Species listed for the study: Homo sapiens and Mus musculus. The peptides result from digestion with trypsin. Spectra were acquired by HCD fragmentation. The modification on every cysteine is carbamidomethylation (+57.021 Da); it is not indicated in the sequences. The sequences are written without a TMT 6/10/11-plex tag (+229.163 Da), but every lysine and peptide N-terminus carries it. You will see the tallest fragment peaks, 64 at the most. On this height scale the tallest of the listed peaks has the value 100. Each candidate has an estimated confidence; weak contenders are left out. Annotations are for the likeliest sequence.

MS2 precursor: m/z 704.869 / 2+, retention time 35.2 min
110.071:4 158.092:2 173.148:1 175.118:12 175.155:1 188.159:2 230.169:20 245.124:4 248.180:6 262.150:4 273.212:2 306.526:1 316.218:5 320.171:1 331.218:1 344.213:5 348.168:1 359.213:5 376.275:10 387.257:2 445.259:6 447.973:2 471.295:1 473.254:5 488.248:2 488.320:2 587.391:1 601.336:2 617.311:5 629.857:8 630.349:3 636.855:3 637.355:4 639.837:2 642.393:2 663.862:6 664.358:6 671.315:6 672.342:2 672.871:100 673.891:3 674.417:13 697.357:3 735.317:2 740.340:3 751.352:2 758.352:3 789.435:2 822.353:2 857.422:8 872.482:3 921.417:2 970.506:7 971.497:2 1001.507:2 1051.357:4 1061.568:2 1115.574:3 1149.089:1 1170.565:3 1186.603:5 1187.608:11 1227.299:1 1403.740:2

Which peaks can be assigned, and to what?
672.871  precursor-CH4SO++
230.169  cleaved tag
674.417  y6+
175.118  y1+
857.422  b6-CH4SO+
970.506  b7-CH4SO+
671.315  b4-CH4SO+
445.259  a2+
473.254  b2+
316.218  a1+
344.213  b1+
245.124  y2-NH3+
262.150  y2+
872.482  y8-CH4SO+
758.352  b5-CH4SO+
789.435  y7+
158.092  y1-NH3+
488.320  y4+
921.417  b6+
822.353  b5+
735.317  b4+
471.295  y4-NH3+
587.391  y5+

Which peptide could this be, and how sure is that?
1. NEM(ox)DSVIISR (0.99)

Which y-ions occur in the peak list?
y1, y2, y4, y5, y6 and y7.

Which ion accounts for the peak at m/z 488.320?
mz=488.320; ion=y4+; description=the last 4 residues (IISR), charge 1+